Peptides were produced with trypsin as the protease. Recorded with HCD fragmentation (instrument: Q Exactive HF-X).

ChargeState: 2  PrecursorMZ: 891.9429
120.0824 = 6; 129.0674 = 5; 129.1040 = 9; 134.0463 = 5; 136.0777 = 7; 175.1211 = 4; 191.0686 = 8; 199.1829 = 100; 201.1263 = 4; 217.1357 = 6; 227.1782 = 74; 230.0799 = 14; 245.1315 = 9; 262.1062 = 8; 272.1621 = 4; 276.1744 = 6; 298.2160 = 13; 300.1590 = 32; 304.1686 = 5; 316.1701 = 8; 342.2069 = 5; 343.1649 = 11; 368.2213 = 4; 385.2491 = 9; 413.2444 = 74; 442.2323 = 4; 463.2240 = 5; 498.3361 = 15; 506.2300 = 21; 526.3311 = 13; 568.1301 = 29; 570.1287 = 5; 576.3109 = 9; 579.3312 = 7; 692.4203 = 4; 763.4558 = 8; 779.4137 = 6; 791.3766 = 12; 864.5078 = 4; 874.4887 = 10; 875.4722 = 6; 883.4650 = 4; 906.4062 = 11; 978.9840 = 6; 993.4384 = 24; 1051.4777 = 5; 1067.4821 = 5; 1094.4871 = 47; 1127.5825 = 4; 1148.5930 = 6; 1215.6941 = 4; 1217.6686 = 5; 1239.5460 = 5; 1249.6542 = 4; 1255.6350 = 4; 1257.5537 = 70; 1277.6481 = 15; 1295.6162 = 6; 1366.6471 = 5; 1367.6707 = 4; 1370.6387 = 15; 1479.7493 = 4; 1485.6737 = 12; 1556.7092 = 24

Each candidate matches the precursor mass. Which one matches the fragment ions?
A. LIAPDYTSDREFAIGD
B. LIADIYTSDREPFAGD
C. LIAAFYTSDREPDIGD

B; LIADIYTSDREPFAGD.

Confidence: 0.99
Fragment ions: F immonium at 120.0824 | int AG at 129.0674 | y1 at 134.0463 | Y immonium at 136.0777 | y2 at 191.0686 | a2 at 199.1829 | int PF-CO at 217.1357 | b2 at 227.1782 | int PF at 245.1315 | y3 at 262.1062 | b3 at 298.2160 | int IAD at 300.1590 | int PFA at 316.1701 | a4 at 385.2491 | b4 at 413.2444 | int ADIY at 463.2240 | a5 at 498.3361 | y5 at 506.2300 | b5 at 526.3311 | y7 at 791.3766 | y8 at 906.4062 | y9 at 993.4384 | y10 at 1094.4871 | y11-H2O at 1239.5460 | a11 at 1249.6542 | y11 at 1257.5537 | b11 at 1277.6481 | y12 at 1370.6387 | y13 at 1485.6737 | y14 at 1556.7092